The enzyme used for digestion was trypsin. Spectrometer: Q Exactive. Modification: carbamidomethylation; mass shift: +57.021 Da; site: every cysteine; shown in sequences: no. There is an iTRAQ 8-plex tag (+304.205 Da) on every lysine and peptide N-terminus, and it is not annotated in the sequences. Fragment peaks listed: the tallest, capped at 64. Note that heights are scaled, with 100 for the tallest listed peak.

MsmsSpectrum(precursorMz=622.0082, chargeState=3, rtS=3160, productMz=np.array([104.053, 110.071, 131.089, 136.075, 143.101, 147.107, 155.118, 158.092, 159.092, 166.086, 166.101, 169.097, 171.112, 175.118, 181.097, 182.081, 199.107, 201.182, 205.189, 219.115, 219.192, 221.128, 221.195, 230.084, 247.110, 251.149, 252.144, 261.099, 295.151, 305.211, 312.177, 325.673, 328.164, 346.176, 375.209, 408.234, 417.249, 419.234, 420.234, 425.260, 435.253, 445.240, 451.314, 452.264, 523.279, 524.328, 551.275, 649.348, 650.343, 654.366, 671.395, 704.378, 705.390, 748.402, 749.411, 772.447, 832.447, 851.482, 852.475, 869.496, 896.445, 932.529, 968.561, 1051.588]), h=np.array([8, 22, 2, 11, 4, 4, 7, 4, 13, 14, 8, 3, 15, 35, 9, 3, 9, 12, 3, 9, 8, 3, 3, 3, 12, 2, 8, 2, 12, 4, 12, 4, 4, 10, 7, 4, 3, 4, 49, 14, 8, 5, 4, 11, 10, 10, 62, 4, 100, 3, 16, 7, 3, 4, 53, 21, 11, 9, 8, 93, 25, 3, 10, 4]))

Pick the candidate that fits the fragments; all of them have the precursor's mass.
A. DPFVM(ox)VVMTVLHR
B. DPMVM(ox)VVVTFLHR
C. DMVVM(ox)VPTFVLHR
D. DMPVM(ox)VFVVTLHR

Pick C, DMVVM(ox)VPTFVLHR.

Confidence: very high, 99%
Explained peaks: 175.118 (y1 +R), 312.177 (y2 +H), 425.260 (y3 +L), 524.328 (y4 +V), 671.395 (y5 +F), 772.447 (y6 +T), 869.496 (y7 +P), 435.253 (y7++), 968.561 (y8 +V), 420.234 (b1 +D), 551.275 (b2 +M), 650.343 (b3 +V), 749.411 (b4 +V), 896.445 (b5 +M(ox)), 158.092 (y1-NH3), 295.151 (y2-NH3), 408.234 (y3-NH3), 654.366 (y5-NH3), 851.482 (y7-H2O), 852.475 (y7-NH3), 832.447 (b5-CH4SO), 523.279 (a2), 171.112 (internal PT-CO), 181.097 (internal PT-H2O), 199.107 (internal PT), 219.115 (internal VM(ox)-CO), 247.110 (internal VM(ox)), 251.149 (internal LH), 346.176 (internal VVM(ox)), 445.240 (internal VPTF), 104.053 (imm M), 110.071 (imm H), 305.211 (cleaved tag)